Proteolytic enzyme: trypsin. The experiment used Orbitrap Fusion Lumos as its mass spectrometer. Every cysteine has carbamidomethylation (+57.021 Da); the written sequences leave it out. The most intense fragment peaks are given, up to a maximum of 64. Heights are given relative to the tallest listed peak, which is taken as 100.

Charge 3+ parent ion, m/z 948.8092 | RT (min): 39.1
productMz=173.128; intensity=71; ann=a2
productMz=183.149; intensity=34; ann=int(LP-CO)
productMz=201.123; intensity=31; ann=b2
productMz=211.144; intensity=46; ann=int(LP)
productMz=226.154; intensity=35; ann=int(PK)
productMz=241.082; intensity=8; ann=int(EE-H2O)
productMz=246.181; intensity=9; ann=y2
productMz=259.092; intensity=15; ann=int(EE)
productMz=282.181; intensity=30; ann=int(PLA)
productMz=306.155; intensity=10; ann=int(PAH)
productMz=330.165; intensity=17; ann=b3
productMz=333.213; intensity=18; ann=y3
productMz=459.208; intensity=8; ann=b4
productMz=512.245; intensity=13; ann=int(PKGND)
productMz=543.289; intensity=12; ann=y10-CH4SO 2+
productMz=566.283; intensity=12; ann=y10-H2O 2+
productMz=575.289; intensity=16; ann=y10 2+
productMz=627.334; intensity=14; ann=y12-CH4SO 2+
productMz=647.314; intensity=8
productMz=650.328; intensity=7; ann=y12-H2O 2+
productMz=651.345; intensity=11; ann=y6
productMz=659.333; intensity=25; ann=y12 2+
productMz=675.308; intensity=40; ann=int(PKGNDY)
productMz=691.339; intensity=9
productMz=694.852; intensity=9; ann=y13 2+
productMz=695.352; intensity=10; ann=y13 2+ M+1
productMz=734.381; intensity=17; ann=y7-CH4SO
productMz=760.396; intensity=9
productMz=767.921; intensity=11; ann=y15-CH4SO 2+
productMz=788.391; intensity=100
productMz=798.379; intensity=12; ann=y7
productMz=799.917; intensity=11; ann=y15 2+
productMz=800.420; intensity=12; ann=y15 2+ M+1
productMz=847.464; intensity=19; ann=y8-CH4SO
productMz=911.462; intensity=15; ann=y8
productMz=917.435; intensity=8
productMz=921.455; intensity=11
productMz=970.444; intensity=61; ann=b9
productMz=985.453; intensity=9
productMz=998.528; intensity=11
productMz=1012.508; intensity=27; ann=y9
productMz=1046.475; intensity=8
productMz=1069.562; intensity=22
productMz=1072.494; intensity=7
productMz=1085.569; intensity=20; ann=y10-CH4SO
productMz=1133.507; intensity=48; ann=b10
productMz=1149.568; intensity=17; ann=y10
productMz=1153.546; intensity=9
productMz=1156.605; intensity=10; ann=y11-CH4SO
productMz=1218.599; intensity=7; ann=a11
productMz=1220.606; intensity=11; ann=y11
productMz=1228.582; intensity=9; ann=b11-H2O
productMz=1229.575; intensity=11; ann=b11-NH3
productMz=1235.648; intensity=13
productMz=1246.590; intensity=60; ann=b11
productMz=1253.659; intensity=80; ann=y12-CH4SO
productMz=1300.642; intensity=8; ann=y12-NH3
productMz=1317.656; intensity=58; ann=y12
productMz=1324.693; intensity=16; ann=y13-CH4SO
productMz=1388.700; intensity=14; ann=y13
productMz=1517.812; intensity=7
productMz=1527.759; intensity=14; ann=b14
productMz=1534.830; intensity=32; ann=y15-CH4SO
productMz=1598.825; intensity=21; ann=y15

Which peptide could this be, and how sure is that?
SIEEPKGNDYLPLAPAHTLM[+15.9949]NGFSVK
How sure: almost certain, 99%
Other contenders: none

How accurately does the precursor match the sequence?
m/z calculated: 948.8127. Resulting error: -3.7 ppm.

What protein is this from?
TonB-dependent receptor (Fjoh_3901, A5FD15), residues 612 to 637.

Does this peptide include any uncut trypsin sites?
1 in total, after K6.